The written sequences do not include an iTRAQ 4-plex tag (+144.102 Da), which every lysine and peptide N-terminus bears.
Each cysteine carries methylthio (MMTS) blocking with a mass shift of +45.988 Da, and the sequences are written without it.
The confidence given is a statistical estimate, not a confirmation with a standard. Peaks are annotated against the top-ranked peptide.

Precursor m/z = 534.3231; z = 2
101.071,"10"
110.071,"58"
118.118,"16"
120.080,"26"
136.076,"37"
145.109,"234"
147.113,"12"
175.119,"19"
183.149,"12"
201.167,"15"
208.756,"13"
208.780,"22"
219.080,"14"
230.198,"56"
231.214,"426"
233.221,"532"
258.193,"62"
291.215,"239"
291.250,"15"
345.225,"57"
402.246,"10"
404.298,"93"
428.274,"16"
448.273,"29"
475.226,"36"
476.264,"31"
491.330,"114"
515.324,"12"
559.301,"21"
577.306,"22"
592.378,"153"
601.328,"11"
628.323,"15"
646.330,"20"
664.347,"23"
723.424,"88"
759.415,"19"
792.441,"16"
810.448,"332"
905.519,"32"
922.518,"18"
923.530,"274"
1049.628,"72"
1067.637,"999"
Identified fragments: 291.215 [y1], 404.298 [y2], 491.330 [y3], 592.378 [y4], 723.424 [y5], 810.448 [y6], 258.193 [b1], 345.225 [b2], 476.264 [b3], 577.306 [b4], 664.347 [b5], 792.441 [y6-H2O], 559.301 [b4-H2O], 646.330 [b5-H2O], 759.415 [b6-H2O], 230.198 [a1], 448.273 [a3], 1067.637 [precursor], 145.109 [intact tag]
Best candidate: LSMTSLK (95%)
Modified residues: only the fixed ones | Formula: C41[13C]6H86N10[15N]2O13S | Mass error: +1.5 ppm | Intensity explained: 60% | Residues whose order the peaks leave open: none

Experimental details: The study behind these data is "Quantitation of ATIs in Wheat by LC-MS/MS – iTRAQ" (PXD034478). The study's record names Triticum aestivum and Triticum turgidum subsp. durum. Amylase/trypsin inhibitors (ATIs) were silenced in common wheat (Bobwhite, by RNAi) and durum wheat (Svevo, by CRISPR-Cas9 editing), and controls and silenced lines were compared by several LC-MS/MS quantitation approaches. In this iTRAQ dataset each durum or common wheat repetition combined the control cultivar (two channels) and one silenced line (two channels) in a 4-plex, fractionated into 12 high-pH fractions. Sample conditions: material: wholemeal flour (grain); extract: total extractable protein (50% 1-propanol, Tris-HCl, DTT), tryptic peptides; itraq mix: control cultivar (114, 116) and ATI-silenced line (115, 117). The peptides result from digestion with trypsin. Mass spectrometer used: Q Exactive HF.